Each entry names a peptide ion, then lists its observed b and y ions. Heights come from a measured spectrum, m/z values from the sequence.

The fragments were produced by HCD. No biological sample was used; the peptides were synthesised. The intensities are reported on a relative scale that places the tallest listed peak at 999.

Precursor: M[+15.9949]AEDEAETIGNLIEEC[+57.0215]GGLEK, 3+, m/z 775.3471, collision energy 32
147.113 / 183 y1
219.080 / 505 b2
276.155 / 509 y2
348.122 / 622 b3
389.239 / 361 y3
503.282 / 619 y5
592.192 / 461 b5
663.229 / 344 b6
792.272 / 668 b7
893.319 / 999 b8
1006.403 / 76 b9
1088.999 / 80 y20^2+
1290.552 / 245 b12
1318.631 / 65 y12
1431.715 / 89 y13

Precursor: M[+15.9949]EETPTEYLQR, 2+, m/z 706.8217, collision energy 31
175.119 / 430 y1
277.085 / 371 b2
303.178 / 98 y2
406.128 / 215 b3
416.262 / 42 y3
453.738 / 102 y7^2+
504.261 / 20 y8^2+
507.176 / 66 b4
579.325 / 113 y4
604.228 / 5 b5
708.367 / 339 y5
809.415 / 81 y6
906.468 / 999 y7
1007.516 / 325 y8
1136.558 / 233 y9
1238.525 / 2 b10
1265.601 / 52 y10

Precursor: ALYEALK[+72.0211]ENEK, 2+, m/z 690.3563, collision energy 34
147.113 / 999 y1
185.128 / 681 b2
276.155 / 196 y2
348.192 / 175 b3
390.198 / 269 y3
477.234 / 155 b4
519.241 / 195 y4
548.271 / 292 b5
719.357 / 306 y5
832.441 / 332 y6
903.478 / 312 y7
1032.521 / 203 y8

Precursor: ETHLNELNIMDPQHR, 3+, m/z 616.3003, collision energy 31
156.593 / 4 y2^2+
175.119 / 188 y1
231.098 / 21 b2
241.124 / 6 b4^2+
269.148 / 299 y4^2+
312.178 / 76 y2
326.662 / 13 y5^2+
362.667 / 23 b6^2+
368.156 / 60 b3
419.209 / 7 b7^2+
440.236 / 67 y3
476.230 / 59 b8^2+
481.241 / 134 b4
537.289 / 999 y4
595.283 / 39 b5
598.292 / 9 b10^2+
652.316 / 237 y5
704.332 / 27 b12^2+
724.326 / 205 b6
783.357 / 177 y6
837.410 / 87 b7
859.426 / 37 y14^2+
896.441 / 41 y7
951.453 / 95 b8
1010.484 / 9 y8
1064.537 / 22 b9

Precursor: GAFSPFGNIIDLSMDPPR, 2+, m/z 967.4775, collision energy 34
129.066 / 23 b2
175.119 / 183 y1
272.172 / 41 y2
276.134 / 73 b3
363.166 / 28 b4
369.224 / 999 y3
460.219 / 10 b5
484.251 / 17 y4
702.324 / 38 y6
815.408 / 90 y7
903.448 / 14 y16^2+
930.435 / 92 y8
1043.519 / 138 y9
1156.603 / 43 y10
1270.646 / 40 y11
1327.667 / 84 y12
1474.736 / 37 y13
1571.789 / 89 y14

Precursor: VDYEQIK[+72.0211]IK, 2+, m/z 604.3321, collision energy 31
147.113 / 999 y1
215.103 / 690 b2
260.197 / 305 y2
378.166 / 144 b3
460.313 / 430 y3
474.737 / 37 b7^2+
497.284 / 46 y7^2+
531.279 / 574 b8^2+
554.798 / 74 y8^2+
573.397 / 349 y4
635.267 / 99 b5
701.456 / 350 y5
830.498 / 319 y6
993.562 / 309 y7
1108.589 / 479 y8

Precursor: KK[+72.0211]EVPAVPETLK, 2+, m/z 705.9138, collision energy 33
147.113 / 155 y1
260.197 / 157 y2
329.218 / 196 b2
361.245 / 163 y3
363.213 / 4 b6^2+
412.747 / 7 b7^2+
427.753 / 19 y8^2+
458.261 / 126 b3
461.274 / 6 b8^2+
490.287 / 23 y4
557.329 / 250 b4
576.319 / 5 b10^2+
587.340 / 999 y5
641.866 / 19 y11^2+
654.382 / 11 b5
686.408 / 76 y6
725.419 / 121 b6
757.445 / 45 y7
824.488 / 470 b7
854.498 / 978 y8
953.567 / 167 y9
1050.583 / 50 b9
1082.609 / 266 y10
1151.631 / 56 b10
1264.715 / 40 b11
1282.725 / 144 y11

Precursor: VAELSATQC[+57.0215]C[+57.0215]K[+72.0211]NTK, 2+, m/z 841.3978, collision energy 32
147.113 / 69 y1
171.113 / 857 b2
248.160 / 75 y2
300.155 / 999 b3
362.203 / 149 y3
413.239 / 175 b4
500.271 / 59 b5
562.320 / 135 y4
571.309 / 23 b6
672.356 / 50 b7
722.350 / 23 y5
1111.487 / 9 y8

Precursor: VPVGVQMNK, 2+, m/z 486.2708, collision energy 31
147.113 / 410 y1
197.128 / 465 b2
261.156 / 110 y2
296.197 / 21 b3
353.218 / 49 b4
388.210 / 21 y7^2+
392.196 / 101 y3
436.737 / 999 y8^2+
520.255 / 65 y4
580.345 / 16 b6
619.323 / 71 y5
676.345 / 721 y6
711.386 / 11 b7
775.413 / 411 y7
872.466 / 168 y8

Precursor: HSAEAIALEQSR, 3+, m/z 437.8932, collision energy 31
175.119 / 999 y1
225.098 / 107 b2
296.135 / 28 b3
390.210 / 295 y3
397.214 / 8 b8^2+
425.178 / 78 b4
496.215 / 600 b5
519.252 / 426 y4
544.291 / 34 y10^2+
609.299 / 199 b6
632.336 / 539 y5
680.336 / 239 b7
703.373 / 323 y6
793.420 / 3 b8
816.457 / 7 y7

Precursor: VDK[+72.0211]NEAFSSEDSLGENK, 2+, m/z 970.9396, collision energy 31
147.113 / 277 y1
261.156 / 384 y2
390.198 / 53 y3
415.219 / 832 b3
446.206 / 71 y8^2+
447.220 / 725 y4
529.262 / 349 b4
533.238 / 31 y10^2+
560.304 / 212 y5
647.336 / 548 y6
647.775 / 31 b11^2+
658.304 / 151 b5
762.363 / 216 y7
763.834 / 27 y14^2+
876.410 / 54 b7
891.405 / 72 y8
921.405 / 15 y16^2+
963.442 / 135 b8
978.437 / 365 y9
1065.469 / 999 y10
1212.538 / 842 y11
1283.575 / 513 y12
1381.575 / 9 b12
1412.618 / 295 y13
1526.661 / 124 y14

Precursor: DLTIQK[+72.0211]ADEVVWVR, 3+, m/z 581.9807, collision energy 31
175.119 / 975 y1
229.118 / 389 b2
274.187 / 227 y2
330.166 / 81 b3
386.216 / 140 b6^2+
460.267 / 759 y3
479.248 / 43 b8^2+
559.335 / 999 y4
593.304 / 9 b10^2+
642.838 / 41 b11^2+
651.346 / 34 y10^2+
658.404 / 231 y5
771.425 / 121 b6
787.446 / 153 y6
842.462 / 28 b7
902.473 / 318 y7
957.489 / 59 b8
973.510 / 107 y8
1284.668 / 22 b11

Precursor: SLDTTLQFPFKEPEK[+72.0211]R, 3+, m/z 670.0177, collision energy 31
175.119 / 402 y1
201.123 / 934 b2
301.169 / 95 y4^2+
316.150 / 508 b3
375.235 / 236 y2
417.198 / 104 b4
429.738 / 48 y6^2+
503.272 / 51 y7^2+
551.798 / 233 y8^2+
601.330 / 510 y4
625.332 / 264 y9^2+
631.330 / 26 b6
704.361 / 7 b12^2+
730.373 / 271 y5
745.904 / 283 y11^2+
759.388 / 10 b7
796.428 / 301 y12^2+
846.951 / 469 y13^2+
858.468 / 79 y6
904.465 / 999 y14^2+
1005.536 / 113 y7
1102.589 / 717 y8
1249.658 / 315 y9
1377.716 / 34 y10
1490.800 / 18 y11
1591.848 / 3 y12

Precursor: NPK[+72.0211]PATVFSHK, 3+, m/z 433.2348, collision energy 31
147.113 / 853 y1
212.103 / 282 b2
255.140 / 77 b4^2+
259.640 / 230 y4^2+
284.172 / 330 y2
309.174 / 110 y5^2+
371.204 / 555 y3
390.716 / 45 b7^2+
412.219 / 362 b3
443.743 / 570 y8^2+
509.272 / 141 b4
518.272 / 999 y4
543.801 / 42 y9^2+
580.309 / 98 b5
592.327 / 124 y10^2+
617.341 / 90 y5
681.357 / 142 b6
718.388 / 391 y6
780.425 / 8 b7
789.425 / 20 y7
886.478 / 42 y8
1086.594 / 12 y9